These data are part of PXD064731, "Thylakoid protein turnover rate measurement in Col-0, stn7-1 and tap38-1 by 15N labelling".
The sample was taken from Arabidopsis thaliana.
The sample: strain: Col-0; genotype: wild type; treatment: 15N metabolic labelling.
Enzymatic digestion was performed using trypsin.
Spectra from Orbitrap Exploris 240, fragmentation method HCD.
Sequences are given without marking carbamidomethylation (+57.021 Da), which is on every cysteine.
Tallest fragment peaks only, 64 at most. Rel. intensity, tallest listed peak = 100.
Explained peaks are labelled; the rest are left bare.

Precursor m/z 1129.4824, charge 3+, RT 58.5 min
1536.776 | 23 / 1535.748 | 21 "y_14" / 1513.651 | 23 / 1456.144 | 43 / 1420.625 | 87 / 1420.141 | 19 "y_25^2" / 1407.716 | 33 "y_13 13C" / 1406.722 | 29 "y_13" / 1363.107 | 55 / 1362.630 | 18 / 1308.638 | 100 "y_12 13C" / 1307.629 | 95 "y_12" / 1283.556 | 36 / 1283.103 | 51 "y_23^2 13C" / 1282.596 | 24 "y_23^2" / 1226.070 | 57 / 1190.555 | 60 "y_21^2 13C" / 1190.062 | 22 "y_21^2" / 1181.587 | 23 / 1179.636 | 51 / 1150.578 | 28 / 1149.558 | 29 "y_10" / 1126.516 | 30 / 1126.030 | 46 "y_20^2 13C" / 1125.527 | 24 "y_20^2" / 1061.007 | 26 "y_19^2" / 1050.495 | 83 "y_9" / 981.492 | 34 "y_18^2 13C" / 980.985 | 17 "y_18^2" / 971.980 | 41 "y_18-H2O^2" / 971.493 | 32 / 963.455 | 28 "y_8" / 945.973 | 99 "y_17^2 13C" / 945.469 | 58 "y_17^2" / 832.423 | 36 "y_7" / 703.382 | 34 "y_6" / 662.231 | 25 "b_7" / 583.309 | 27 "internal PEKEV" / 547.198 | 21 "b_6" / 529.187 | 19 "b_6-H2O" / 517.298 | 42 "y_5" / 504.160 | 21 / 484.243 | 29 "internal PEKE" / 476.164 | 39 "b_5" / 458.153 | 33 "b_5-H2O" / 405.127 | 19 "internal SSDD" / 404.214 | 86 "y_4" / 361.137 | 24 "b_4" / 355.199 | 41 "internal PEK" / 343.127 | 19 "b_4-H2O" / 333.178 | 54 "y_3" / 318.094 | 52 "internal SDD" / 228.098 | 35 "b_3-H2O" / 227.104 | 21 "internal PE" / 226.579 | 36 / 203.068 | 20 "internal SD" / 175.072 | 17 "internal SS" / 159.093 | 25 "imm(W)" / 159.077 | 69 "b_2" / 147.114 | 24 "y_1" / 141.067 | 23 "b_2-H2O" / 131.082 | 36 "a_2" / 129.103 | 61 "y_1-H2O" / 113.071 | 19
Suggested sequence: ASSDDADCNAEECAPEKEVGTVSMEWLAGEK selected as M+1
Estimated probability: 0.45
Next best: ASSDDADCN[Deamidated]AEECAPEKEVGTVSMEWLAGEK - 0.40
Either deamidation, or the instrument picked a heavier isotope.